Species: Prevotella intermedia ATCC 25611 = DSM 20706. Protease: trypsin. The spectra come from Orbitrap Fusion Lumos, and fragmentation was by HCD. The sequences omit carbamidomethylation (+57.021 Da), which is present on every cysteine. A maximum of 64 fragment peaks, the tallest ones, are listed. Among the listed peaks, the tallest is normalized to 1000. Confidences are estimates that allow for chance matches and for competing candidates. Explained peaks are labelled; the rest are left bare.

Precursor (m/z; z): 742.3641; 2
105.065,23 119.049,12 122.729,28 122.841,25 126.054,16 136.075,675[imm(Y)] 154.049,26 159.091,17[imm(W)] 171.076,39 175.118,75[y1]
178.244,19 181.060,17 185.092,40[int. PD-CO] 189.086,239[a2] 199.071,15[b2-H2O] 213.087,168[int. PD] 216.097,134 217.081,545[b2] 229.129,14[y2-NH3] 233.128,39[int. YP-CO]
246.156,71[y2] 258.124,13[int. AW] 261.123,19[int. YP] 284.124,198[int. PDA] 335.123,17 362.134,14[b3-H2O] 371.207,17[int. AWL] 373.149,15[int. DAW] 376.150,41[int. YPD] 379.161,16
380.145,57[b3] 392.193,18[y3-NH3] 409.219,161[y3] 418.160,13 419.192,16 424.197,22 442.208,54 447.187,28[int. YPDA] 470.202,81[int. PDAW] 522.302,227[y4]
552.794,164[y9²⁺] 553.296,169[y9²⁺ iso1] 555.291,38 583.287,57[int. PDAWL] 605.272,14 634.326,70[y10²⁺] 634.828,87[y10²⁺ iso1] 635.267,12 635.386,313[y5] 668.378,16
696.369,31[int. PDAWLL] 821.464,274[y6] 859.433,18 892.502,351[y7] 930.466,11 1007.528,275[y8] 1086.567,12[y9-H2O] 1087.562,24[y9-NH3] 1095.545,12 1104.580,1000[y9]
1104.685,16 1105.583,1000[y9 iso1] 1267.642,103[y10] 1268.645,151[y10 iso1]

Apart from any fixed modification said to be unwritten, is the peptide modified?
Yes, modified as follows: deamidation on Q2.

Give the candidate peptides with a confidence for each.
SQ[+0.9840]YPDAWLLYAR (prob. 98%)